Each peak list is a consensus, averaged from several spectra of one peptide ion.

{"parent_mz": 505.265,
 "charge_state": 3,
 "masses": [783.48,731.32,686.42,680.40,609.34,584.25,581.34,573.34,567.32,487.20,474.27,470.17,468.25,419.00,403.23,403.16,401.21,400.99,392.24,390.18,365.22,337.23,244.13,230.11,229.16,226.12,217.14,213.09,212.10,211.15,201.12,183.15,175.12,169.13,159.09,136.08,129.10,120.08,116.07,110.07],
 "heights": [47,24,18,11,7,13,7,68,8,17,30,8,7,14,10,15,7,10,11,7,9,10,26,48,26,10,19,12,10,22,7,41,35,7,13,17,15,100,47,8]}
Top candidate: WANDPFPIVALDR (0.99)
Modifications: none; Monoisotopic mass: 1512.7725 Da; Matched intensity: 57%; Source protein: Catabolite repressor/activator (cra, P0ACP1); Residues whose order the peaks leave open: W1-D4, L11-D12
Peaks accounted for: 120.08 immonium F, 159.09 immonium W, 175.12 y_1, 183.15 internal PI-28, 211.15 internal PI, 213.09 internal DP, 392.24 y_7^2+, 403.23 y_3, 470.17 b_4-17, 474.27 y_4, 487.20 b_4, 573.34 y_5, 584.25 b_5, 686.42 y_6, 731.32 b_6, 783.48 y_7

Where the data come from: Species of origin: Escherichia coli. Which fragmentation method? HCD.